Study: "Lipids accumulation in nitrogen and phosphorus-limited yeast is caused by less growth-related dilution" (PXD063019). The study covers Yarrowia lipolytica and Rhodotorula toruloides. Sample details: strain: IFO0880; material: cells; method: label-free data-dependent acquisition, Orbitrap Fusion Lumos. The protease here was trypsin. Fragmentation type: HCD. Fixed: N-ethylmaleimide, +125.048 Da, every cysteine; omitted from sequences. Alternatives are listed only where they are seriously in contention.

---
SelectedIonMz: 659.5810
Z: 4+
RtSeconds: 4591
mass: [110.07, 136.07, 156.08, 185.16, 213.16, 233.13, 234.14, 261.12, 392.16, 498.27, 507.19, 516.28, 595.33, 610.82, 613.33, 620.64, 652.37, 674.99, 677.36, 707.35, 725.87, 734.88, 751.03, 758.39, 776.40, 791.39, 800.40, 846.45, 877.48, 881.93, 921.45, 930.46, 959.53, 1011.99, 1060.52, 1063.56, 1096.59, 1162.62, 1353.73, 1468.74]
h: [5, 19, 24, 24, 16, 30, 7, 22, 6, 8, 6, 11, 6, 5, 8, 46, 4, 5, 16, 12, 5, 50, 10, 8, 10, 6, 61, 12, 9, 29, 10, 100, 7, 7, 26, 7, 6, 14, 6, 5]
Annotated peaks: 234.14 = y2; 652.37 = y6; 846.45 = y8; 959.53 = y9; 1096.59 = y10; 1353.73 = y13; 677.36 = y13²⁺; 1468.74 = y14; 734.88 = y14²⁺; 800.40 = y15²⁺; 881.93 = y16²⁺; 930.46 = y17²⁺; 620.64 = y17³⁺; 1011.99 = y18²⁺; 674.99 = y18³⁺; 1060.52 = y19²⁺; 707.35 = y19³⁺; 751.03 = y20³⁺; 213.16 = b2; 516.28 = b5; 613.33 = b6; 776.40 = b7; 725.87 = y14-H2O²⁺; 791.39 = y15-H2O²⁺; 921.45 = y17-H2O²⁺; 498.27 = b5-H2O; 595.33 = b6-H2O; 758.39 = b7-H2O; 185.16 = a2; 233.13 = internal-PY-CO; 261.12 = internal-PY; 392.16 = internal-MPY; 507.19 = internal-PYMN[+0.9840]; 110.07 = Imm-H; 136.07 = Imm-Y
Peptide: VLATMPYPYMN[+0.9840]GSLHLGHGFTISK
P(correct): 99%
Could also be: none in contention
Mods: deamidation on N11
Molecular formula: C121H183N29O33S2
Monoisotopic mass: 2634.2975 Da
Precursor mass error: -1.0 ppm
Matched intensity: 91%
Backbone bonds with an ion: 14 of 23